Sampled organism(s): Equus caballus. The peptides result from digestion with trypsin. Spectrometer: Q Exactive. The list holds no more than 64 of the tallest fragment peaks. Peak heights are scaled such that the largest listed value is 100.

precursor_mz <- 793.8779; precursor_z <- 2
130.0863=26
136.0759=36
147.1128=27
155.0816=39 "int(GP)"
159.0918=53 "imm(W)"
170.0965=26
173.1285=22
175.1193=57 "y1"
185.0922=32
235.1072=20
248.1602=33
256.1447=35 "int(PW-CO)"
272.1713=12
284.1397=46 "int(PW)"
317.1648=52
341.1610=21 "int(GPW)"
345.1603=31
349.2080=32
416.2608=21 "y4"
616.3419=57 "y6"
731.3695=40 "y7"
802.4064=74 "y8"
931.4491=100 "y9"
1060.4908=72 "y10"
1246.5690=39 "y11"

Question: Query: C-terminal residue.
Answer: R (arginine).

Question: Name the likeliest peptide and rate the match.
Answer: VSGPWEEADAEAVAR
ID confidence: near certain, 99%
Not ruled out: -

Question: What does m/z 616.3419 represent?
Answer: The peak at m/z 616.3419 belongs to y6, i.e. the last 6 residues (AEAVAR), charge 1+.